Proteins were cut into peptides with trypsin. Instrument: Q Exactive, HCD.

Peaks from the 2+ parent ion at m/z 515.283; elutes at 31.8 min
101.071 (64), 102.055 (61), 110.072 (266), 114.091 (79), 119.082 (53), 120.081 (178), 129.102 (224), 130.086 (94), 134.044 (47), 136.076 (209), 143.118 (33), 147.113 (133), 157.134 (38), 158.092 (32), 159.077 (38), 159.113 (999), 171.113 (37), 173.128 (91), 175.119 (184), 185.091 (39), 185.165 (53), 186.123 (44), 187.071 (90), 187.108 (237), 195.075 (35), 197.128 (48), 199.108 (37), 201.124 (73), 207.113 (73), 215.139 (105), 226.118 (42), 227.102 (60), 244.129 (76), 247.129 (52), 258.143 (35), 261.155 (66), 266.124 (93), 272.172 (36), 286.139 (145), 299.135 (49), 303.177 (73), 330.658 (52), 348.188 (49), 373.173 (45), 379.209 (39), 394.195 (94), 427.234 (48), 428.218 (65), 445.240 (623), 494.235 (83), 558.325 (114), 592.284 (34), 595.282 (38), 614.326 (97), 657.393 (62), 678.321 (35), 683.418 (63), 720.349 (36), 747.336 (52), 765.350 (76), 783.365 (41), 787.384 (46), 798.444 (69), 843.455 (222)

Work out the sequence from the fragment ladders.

Taking the precursor at m/z 515.283 with its charge of 2+, we get a neutral mass of 1028.551 Da.

y ions read from the C-terminal end; the starting point is water plus a proton (19.018):
y1 147.113: +128.095 = K
y2 261.155: +114.042 = N
y3 348.188: +87.033 = S
y4 445.240: +97.052 = P
y5 558.325: +113.085 = L/I
y6 657.393: +99.068 = V
y(n) 843.455: +186.062 = possibly W, or A + D, or E + G (order not shown)
The last y ion falls 186.10 short of MH+, which corresponds to possibly S + V (order not shown)

b series, N-terminal end first, starting from the mass of a proton (1.007):
b2 187.108: +186.101 = possibly S + V (order not shown)
b3 244.129: +57.021 = G
b4 373.173: +129.044 = E

These singly charged ions give only part of the sequence: <gap 186.101>GEVLPSNK. L stands for leucine or isoleucine, which have the same mass.

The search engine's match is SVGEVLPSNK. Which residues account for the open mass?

SV accounts for the 186.101 gap (calc. 186.100).
Peptide mass: 1028.550 Da (calculated).

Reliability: 99%
Peak assignments: [(147.113, "y1"), (261.155, "y2"), (348.188, "y3"), (445.240, "y4"), (558.325, "y5"), (657.393, "y6"), (843.455, "y8"), (187.108, "b2"), (244.129, "b3"), (373.173, "b4"), (129.102, "y1-H2O"), (130.086, "y1-NH3"), (427.234, "y4-H2O"), (428.218, "y4-NH3"), (226.118, "b3-H2O"), (159.113, "a2"), (159.077, "int GE-CO"), (185.091, "int PS"), (187.071, "int GE"), (286.139, "int VGE"), (299.135, "int PSN"), (102.055, "Imm-E")]